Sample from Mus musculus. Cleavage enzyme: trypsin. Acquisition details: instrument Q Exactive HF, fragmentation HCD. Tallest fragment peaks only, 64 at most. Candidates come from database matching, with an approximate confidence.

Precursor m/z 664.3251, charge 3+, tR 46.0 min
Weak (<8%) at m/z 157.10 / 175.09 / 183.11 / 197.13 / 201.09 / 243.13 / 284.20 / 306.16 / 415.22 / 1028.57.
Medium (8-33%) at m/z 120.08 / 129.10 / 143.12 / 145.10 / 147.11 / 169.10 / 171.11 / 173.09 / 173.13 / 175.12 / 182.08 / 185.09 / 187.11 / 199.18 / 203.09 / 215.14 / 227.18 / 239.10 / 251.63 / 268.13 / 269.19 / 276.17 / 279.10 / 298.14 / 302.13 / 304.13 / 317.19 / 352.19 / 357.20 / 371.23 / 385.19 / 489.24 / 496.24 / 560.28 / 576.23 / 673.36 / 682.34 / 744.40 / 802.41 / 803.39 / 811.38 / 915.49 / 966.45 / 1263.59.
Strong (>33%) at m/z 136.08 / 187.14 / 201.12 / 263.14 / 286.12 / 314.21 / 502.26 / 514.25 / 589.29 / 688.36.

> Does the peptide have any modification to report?
Modifications to report: none.

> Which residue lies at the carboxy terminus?
Arginine, R.

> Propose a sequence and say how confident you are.
TLPSTLDPAEYDVSPETR
Estimated confidence: confident, 99%

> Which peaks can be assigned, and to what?
y1 = 175.12; y2 = 276.17; y4 = 502.26; y4++ = 251.63; y5 = 589.29; y6 = 688.36; y7 = 803.39; y8 = 966.45; y11 = 1263.59; b2 = 215.14; b2-H2O = 197.13; a2 = 187.14; a3 = 284.20; internal-PAE = 298.14; internal-DVS = 302.13; internal-PSTLD = 514.25; internal-PAEYD = 576.23; immonium Y = 136.08

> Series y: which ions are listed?
y1, y2, y4, y5, y6, y7, y8 and y11.

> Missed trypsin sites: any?
No site was missed.